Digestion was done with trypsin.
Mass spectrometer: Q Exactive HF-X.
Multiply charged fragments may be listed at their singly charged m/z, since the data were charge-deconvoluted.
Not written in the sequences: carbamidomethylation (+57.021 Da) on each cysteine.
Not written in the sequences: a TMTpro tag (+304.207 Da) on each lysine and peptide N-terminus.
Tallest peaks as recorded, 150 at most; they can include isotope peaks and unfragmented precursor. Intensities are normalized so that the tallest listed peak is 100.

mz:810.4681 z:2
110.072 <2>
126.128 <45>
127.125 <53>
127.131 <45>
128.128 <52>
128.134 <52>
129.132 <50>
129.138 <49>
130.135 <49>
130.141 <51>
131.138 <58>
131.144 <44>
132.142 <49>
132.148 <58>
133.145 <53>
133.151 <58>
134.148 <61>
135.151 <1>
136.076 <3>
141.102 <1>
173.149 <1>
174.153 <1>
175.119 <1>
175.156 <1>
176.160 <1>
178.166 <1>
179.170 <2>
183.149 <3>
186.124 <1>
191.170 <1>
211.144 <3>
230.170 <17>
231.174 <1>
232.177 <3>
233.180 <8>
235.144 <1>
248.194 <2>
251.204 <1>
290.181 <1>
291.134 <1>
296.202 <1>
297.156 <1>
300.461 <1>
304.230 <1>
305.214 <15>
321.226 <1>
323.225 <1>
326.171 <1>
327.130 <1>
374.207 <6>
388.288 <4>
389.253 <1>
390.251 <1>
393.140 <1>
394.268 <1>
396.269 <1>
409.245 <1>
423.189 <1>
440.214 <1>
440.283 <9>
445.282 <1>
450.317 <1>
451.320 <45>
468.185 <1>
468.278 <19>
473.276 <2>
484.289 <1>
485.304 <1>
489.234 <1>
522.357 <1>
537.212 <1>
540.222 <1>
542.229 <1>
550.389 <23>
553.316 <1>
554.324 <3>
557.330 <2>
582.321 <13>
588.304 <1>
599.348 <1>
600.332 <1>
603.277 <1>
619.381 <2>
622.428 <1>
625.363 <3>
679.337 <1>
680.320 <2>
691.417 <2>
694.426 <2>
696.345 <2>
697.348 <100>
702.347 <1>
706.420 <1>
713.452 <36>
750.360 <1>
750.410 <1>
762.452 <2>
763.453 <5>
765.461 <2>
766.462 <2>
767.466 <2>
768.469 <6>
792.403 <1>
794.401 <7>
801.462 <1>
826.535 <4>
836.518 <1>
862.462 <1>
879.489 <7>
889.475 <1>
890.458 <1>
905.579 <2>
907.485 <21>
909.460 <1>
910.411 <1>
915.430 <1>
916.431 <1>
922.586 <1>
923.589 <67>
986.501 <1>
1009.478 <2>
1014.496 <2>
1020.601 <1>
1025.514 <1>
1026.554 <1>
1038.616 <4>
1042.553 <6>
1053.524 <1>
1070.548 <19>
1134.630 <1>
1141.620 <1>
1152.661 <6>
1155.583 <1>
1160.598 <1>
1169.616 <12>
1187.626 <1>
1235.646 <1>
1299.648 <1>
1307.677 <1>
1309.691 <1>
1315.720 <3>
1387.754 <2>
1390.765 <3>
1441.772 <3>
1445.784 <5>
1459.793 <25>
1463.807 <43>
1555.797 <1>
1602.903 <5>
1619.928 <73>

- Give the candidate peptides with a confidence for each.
  YNDPIYVK (prob. 99%)

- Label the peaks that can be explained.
  126.128 reporter | 127.125 reporter | 127.131 reporter | 128.128 reporter | 128.134 reporter | 129.132 reporter | 129.138 reporter | 130.135 reporter | 130.141 reporter | 131.138 reporter | 131.144 reporter | 132.142 reporter | 132.148 reporter | 133.145 reporter | 133.151 reporter | 134.148 reporter | 135.151 reporter | 136.076 imm(Y) | 183.149 PI-CO internal | 211.144 PI internal | 305.214 intact tag | 326.171 DPI internal | 327.130 NDP internal | 374.207 PIY internal | 440.214 NDPI internal | 440.283 a1 | 451.320 y1 | 468.278 b1 | 473.276 PIYV internal | 489.234 DPIY internal | 550.389 y2 | 554.324 a2 | 582.321 b2 | 679.337 b3-H2O | 680.320 b3-NH3 | 697.348 b3 | 713.452 y3 | 794.401 b4 | 801.462 p-H2O++ | 826.535 y4 | 879.489 a5 | 889.475 b5-H2O | 890.458 b5-NH3 | 907.485 b5 | 923.589 y5 | 1020.601 y6-H2O | 1038.616 y6 | 1042.553 a6 | 1053.524 b6-NH3 | 1070.548 b6 | 1141.620 a7 | 1152.661 y7 | 1169.616 b7 | 1619.928 p

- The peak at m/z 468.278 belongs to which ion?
  m/z 468.278 corresponds to b1, i.e. the first residue (Y), charge 1+.